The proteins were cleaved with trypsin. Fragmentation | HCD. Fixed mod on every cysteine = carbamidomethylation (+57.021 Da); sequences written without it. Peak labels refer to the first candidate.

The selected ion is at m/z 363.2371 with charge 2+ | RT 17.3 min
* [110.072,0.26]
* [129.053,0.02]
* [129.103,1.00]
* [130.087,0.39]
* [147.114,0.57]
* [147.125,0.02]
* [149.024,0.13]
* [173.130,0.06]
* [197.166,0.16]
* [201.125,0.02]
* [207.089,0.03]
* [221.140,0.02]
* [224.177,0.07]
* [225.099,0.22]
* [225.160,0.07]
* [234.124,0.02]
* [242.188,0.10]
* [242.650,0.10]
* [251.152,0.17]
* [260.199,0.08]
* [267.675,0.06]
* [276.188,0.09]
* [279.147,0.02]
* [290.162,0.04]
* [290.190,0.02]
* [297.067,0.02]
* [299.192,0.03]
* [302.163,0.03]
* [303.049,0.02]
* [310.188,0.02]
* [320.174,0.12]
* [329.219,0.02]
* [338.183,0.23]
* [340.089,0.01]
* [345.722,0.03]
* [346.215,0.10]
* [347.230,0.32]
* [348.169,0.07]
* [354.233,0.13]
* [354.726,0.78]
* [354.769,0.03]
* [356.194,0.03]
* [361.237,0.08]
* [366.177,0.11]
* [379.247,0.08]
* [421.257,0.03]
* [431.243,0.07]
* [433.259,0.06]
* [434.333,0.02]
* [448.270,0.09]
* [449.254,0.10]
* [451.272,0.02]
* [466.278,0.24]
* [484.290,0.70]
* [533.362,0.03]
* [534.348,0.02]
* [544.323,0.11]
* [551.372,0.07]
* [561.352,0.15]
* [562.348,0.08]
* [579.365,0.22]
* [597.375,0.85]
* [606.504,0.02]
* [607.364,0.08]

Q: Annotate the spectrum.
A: 129.103 = y1-H2O; 597.375 = y5; 354.726 = p-NH3^2+; 484.290 = y4; 147.114 = y1; 130.087 = y1-NH3; 347.230 = y3; 110.072 = imm. H; 466.278 = b4; 338.183 = int. LHS; 225.099 = int. HS; 579.365 = b5; 251.152 = int. LH; 561.352 = b5-H2O; 354.233 = p-H2O^2+; 320.174 = int. LHS-H2O; 449.254 = b4-NH3; 242.650 = y4^2+; 242.188 = b2; 448.270 = b4-H2O; 260.199 = y2; 361.237 = b3-H2O; 379.247 = b3; 225.160 = b2-NH3; 551.372 = a5; 224.177 = b2-H2O; 173.130 = int. SI-CO; 207.089 = int. HS-H2O; 299.192 = y5^2+; 451.272 = int. LHSI; 329.219 = y3-H2O; 201.125 = int. SI; 290.190 = b5^2+

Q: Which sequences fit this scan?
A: {"KLHSIK": "95%"}

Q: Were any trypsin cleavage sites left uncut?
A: 1, namely after K1.

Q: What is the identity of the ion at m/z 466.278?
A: m/z 466.278: b4, the first 4 residues (KLHS), charge 1+.

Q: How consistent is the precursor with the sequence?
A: Theoretical m/z 363.2371; mass error +0.1 ppm.

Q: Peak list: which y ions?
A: y1, y2, y3, y4 and y5.